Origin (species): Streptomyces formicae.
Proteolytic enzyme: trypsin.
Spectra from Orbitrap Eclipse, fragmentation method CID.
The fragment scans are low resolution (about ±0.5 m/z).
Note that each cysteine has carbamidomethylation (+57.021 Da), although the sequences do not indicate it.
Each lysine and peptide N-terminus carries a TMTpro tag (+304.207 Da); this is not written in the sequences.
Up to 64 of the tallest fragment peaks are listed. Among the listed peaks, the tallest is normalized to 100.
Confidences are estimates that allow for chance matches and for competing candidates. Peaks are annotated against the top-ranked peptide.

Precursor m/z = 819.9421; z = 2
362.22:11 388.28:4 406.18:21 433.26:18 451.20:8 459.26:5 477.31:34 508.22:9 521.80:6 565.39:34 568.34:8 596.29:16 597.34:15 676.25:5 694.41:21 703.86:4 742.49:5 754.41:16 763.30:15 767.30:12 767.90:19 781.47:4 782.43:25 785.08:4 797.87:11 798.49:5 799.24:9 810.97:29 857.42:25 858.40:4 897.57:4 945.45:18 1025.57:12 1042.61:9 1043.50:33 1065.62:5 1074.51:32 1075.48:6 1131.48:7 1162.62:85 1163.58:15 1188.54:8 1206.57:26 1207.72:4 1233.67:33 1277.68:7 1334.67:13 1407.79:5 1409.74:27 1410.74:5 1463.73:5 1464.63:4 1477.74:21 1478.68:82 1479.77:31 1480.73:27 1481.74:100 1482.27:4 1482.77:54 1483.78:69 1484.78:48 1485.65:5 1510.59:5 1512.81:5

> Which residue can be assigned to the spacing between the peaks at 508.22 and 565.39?
The separation is 57.17, consistent with glycine (G) at residue mass 57.02.

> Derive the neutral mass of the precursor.
From (m/z − 1.00728) × 2 we get 1637.870 Da.

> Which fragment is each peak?
y3	565.39
y6	1043.50
b6	1074.51
precursor-H2O++	810.97
y7	1206.57
y5	857.42
b4	782.43
y4	694.41
b5	945.45
b2	433.26
a4	754.41
b3	596.29
y6-H2O	1025.57
b1	362.22
y2	508.22
a3	568.34
y1	451.20
b7	1131.48
y8	1277.68
b6 isotope	1075.48
y5 isotope	858.40
y7 isotope	1207.72

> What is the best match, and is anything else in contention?
GAYWYEGGK, 0.99

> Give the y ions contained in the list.
y1, y2, y3, y4, y5, y6, y7 and y8.

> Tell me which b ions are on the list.
b1, b2, b3, b4, b5, b6 and b7.

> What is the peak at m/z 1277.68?
The m/z 1277.68 peak is y8, meaning the last 8 residues (AYWYEGGK), charge 1+.